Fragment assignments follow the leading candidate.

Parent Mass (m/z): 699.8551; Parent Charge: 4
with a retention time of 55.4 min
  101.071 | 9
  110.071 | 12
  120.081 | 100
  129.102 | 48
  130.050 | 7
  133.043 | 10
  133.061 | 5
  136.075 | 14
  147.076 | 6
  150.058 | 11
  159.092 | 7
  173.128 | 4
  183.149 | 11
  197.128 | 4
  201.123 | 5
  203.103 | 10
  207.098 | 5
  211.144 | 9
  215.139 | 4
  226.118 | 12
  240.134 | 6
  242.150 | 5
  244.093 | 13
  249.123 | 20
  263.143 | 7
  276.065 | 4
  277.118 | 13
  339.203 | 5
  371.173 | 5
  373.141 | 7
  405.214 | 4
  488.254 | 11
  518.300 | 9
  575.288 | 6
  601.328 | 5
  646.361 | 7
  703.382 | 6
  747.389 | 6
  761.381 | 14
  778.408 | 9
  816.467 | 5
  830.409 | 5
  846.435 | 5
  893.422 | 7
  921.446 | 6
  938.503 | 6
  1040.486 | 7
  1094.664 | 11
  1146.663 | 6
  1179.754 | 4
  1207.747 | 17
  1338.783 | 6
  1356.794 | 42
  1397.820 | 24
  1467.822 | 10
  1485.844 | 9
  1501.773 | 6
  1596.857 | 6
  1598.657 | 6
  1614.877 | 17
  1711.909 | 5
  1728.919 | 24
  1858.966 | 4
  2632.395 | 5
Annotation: y_1 = 150.058, y_2 = 263.143, y_4 = 488.254, y_5 = 575.288, y_6 = 703.382, y_7 = 816.467, y_10 = 1146.663, y_12 = 1356.794, y_13 = 1485.844, y_14 = 1614.877, y_15 = 1728.919, y_16²⁺ = 938.503, b_2 = 277.118, b_3 = 405.214, b_4 = 518.300, b_5 = 646.361, b_6 = 761.381, y_12-H2O = 1338.783, y_13-H2O = 1467.822, y_14-H2O = 1596.857, y_15-NH3 = 1711.909, y_16-NH3 = 1858.966, a_2 = 249.123, PL-CO internal = 183.149, LT-H2O internal = 197.128, TT internal = 203.103, PL internal = 211.144, LT internal = 215.139, PQ internal = 226.118, IQ internal = 242.150, QD internal = 244.093, DC(+57.02) internal = 276.065, PQI internal = 339.203, imm(Q) = 101.071, imm(F) = 120.081, imm(C(cam)) = 133.043
Top hit: FEKIQDC(+57.02)FNEEPLTTKLKSPQIM
Match probability: 0.99
Alternatives: nothing close
Molecular formula: C124H198N30O39S2; Share of listed intensity explained: 64%; Observed mass: 2795.391 Da; Residues the ladder does not order: F1-E2, P12-L13, T14-K16, P20-Q21

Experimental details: This one is from Mus musculus. FACS-sorted cells or tissue homogenised in 6 M guanidine HCl, 80% acetonitrile precipitation, HLB µElution SPE, reduction and alkylation; nano-flow LC-MS/MS on Q Exactive Plus, data-dependent acquisition, PEAKS identification. The peptides were analyzed without enzymatic digestion.